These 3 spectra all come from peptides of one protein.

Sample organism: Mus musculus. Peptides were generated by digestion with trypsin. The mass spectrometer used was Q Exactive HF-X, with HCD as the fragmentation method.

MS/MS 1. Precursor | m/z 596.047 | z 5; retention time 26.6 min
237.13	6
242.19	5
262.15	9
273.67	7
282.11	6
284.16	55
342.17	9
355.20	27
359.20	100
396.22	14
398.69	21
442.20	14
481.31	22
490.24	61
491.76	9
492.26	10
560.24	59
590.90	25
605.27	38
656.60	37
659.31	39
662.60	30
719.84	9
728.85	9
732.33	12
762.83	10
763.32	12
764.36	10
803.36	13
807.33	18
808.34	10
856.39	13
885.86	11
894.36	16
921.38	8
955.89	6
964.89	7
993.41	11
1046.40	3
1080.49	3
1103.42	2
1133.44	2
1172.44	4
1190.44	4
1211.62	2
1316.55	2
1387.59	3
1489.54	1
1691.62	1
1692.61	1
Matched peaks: 237.13 [int VH], 262.15 [y2], 342.17 [y3-17], 359.20 [y3], 398.69 [b7^2+], 442.20 [b8^2+], 490.24 [y4], 560.24 [b5], 590.90 [b17^3+], 605.27 [y5], 659.31 [b6], 662.60 [b20^3+], 762.83 [b15^2+], 807.33 [y7], 885.86 [b17^2+], 894.36 [y8], 921.38 [b18^2+], 955.89 [b19-18^2+], 964.89 [b19^2+], 993.41 [b20^2+], 1316.55 [b13], 1387.59 [b14]
Sequence: NRSSDVHSSGSSDAHMDASGPSDSDMPSR
Assignment confidence: 99%

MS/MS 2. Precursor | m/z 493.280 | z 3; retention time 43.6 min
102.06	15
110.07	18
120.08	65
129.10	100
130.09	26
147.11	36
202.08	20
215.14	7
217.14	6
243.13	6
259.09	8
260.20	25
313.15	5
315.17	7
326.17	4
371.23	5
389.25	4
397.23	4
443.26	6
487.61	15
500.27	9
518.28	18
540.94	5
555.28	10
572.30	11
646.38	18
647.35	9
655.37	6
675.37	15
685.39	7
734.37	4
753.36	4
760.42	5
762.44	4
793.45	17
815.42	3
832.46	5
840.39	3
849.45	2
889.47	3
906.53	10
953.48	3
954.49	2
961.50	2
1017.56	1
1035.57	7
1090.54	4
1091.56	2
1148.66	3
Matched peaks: 102.06 [Imm-E], 120.08 [Imm-F], 129.10 [y1-18], 130.09 [y1-17], 147.11 [y1], 202.08 [int SN], 215.14 [int LE-28], 243.13 [int LE], 259.09 [int EE], 260.20 [y2], 313.15 [b3-17], 315.17 [int SNL], 371.23 [y3-18], 397.23 [y6^2+], 443.26 [b4], 487.61 [prec-17^3+], 500.27 [y4-18], 518.28 [y4], 555.28 [b5-17], 572.30 [b5], 646.38 [y5], 675.37 [y11^2+], 685.39 [b6], 793.45 [y6], 815.42 [b7-17], 832.46 [b7], 906.53 [y7], 1017.56 [y8-18], 1035.57 [y8], 1148.66 [y9]
Sequence: KSNLELFKEELK
Assignment confidence: 99%

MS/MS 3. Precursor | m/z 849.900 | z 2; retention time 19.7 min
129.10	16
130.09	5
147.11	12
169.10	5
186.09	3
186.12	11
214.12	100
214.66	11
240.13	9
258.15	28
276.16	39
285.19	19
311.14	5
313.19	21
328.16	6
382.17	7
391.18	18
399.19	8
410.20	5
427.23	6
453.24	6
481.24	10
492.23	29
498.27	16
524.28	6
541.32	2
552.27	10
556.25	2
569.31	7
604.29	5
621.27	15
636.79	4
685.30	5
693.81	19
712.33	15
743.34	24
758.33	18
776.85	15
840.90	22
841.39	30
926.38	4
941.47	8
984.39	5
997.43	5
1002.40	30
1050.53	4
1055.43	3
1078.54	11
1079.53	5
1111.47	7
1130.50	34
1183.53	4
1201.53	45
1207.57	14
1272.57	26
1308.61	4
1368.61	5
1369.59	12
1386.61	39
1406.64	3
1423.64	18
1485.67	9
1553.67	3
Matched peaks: 129.10 [y1-18], 130.09 [y1-17], 147.11 [y1], 186.09 [int NA], 186.12 [a3], 214.12 [b3], 258.15 [y2-18], 276.16 [y2], 285.19 [a4], 313.19 [b4], 391.18 [y3], 410.20 [b5-17], 427.23 [b5], 481.24 [b6-17], 492.23 [y4], 498.27 [b6], 552.27 [b7-17], 569.31 [b7], 604.29 [b12^2+], 621.27 [y5], 636.79 [y11^2+], 685.30 [y12-17^2+], 693.81 [y12^2+], 712.33 [b14^2+], 743.34 [y13^2+], 758.33 [y6], 776.85 [b15^2+], 840.90 [prec-18^2+], 841.39 [prec-17^2+], 941.47 [b10], 984.39 [y8-18], 1002.40 [y8], 1050.53 [a11], 1078.54 [b11], 1130.50 [y9], 1183.53 [y10-18], 1201.53 [y10], 1207.57 [b12], 1272.57 [y11], 1308.61 [b13], 1368.61 [y12-18], 1369.59 [y12-17], 1386.61 [y12], 1423.64 [b14], 1485.67 [y13]
Sequence: GGVVNAAKDEHETDEK
Assignment confidence: 99%

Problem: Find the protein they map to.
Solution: U2 snRNP-associated SURP motif-containing protein (U2surp, Q6NV83).

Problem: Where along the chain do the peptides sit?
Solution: NRSSDVHSSGSSDAHMDASGPSDSDMPSR (16-44), GGVVNAAKDEHETDEK (138-153), KSNLELFKEELK (201-212).

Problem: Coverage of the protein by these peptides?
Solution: Coverage: 57 of 1029 residues, 6%.